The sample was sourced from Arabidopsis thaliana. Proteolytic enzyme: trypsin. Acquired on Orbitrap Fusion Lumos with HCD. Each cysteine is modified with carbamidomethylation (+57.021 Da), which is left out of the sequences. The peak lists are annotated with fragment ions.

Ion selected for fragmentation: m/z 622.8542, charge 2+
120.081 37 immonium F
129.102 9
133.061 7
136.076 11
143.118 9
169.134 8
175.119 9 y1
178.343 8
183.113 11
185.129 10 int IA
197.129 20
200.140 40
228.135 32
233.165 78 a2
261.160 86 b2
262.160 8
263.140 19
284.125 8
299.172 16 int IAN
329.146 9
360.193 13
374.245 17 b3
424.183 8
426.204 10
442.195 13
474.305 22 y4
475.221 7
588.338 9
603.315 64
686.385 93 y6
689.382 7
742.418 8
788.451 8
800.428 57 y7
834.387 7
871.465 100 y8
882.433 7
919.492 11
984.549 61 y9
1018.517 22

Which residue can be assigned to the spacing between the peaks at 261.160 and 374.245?
Difference 113.085, in line with leucine or isoleucine (L/I) (residue mass 113.084).

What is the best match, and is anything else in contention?
1) LFIANPDLVSR: 0.99

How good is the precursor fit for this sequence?
Calc. m/z 622.8535, error +1.1 ppm.

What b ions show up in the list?
b2 and b3.

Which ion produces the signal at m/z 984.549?
The ion y9 gives the peak at m/z 984.549; it corresponds to the last 9 residues (IANPDLVSR), charge 1+.

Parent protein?
12-oxophytodienoate reductase 3 (OPR3, Q9FUP0), residues 345 to 355 (other genes whose proteins hold it: 3).